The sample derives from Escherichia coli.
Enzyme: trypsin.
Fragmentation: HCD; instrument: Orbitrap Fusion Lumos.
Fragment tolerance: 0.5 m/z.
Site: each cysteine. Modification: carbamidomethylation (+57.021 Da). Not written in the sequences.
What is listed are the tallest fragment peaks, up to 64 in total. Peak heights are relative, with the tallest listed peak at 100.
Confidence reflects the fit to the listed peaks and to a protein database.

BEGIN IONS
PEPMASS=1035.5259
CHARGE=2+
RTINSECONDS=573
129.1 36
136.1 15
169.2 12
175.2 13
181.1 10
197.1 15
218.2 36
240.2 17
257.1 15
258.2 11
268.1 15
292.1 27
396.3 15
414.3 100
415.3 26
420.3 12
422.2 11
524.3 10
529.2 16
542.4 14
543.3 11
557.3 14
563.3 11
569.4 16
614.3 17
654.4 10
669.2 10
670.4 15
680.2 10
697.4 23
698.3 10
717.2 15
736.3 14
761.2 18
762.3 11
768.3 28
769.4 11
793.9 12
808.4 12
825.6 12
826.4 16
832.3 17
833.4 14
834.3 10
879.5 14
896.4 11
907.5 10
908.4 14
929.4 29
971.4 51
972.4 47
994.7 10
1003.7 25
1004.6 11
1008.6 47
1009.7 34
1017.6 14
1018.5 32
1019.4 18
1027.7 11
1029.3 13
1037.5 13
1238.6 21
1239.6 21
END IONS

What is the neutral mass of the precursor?
The value is 2069.037 Da, the product of (m/z − 1.00728) and 2.

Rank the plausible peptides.
YQQHGM(+15.99)APLTQEQKPVAK (confidence 99%)

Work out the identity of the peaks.
y4 at 414.3; y2 at 218.2; y1-H2O at 129.1; b8 at 929.4; b2 at 292.1; y4 isotope at 415.3; y11 at 1238.6; b6 at 761.2; b5 at 614.3; b7 at 832.3; a4 at 529.2; y4-H2O at 396.3; y6 at 670.4; b4 at 557.3; y5 at 542.4; b3 at 420.3; b6 isotope at 762.3; y5-H2O at 524.3

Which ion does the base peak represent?
Ion y4 is the peak at m/z 414.3: the last 4 residues (PVAK), charge 1+.

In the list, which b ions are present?
b2, b3, b4, b5, b6, b7 and b8.

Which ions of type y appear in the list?
y2, y4, y5, y6 and y11.